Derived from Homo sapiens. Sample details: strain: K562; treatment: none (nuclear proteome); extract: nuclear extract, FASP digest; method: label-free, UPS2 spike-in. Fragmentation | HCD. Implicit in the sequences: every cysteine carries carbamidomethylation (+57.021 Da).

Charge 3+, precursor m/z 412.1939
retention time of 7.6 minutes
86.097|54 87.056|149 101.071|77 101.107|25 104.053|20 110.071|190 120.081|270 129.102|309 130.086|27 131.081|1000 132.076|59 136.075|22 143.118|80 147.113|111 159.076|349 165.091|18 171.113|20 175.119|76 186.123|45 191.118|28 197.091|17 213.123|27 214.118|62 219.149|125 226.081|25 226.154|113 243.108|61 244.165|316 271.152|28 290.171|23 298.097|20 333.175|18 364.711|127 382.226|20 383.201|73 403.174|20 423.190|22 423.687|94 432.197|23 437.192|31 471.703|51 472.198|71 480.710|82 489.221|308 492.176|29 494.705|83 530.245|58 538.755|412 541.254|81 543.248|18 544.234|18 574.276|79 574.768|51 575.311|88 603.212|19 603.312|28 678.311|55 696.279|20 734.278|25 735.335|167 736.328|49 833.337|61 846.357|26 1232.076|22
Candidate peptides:
1) SAVNQGHCHPK	probable
Modified residues: only the fixed ones
Elemental formula: C50H79N19O16S
Theoretical neutral mass: 1233.5673 Da
Matched intensity: 73%
Backbone bonds with an ion: 10 of 10
From protein: Ornithine aminotransferase, mitochondrial (OAT, P04181)
Protein positions: 86-96
Species: Homo sapiens
Observed mass: 1233.560 Da
Residues whose order the peaks leave open: none
Assignments: imm. N at 87.056, imm. Q at 101.071, imm. K at 101.107, imm. H at 110.071, y1-H2O at 129.102, y1-NH3 at 130.086, a2 at 131.081, internal AV-CO at 143.118, y1 at 147.113, b2 at 159.076, internal AV at 171.113, internal VN-CO at 186.123, y3(2+) at 191.118, internal VN at 214.118, y2-H2O at 226.154, internal NQ at 243.108, y2 at 244.165, internal HC at 298.097, y7-NH3(2+) at 423.687, y7(2+) at 432.197, internal NQGH at 437.192, y8-NH3(2+) at 480.710, y8(2+) at 489.221, internal GHCH at 492.176, y9-NH3(2+) at 530.245, y9(2+) at 538.755, y4 at 541.254, y10(2+) at 574.276, y5 at 678.311, y6 at 735.335, y7-NH3 at 846.357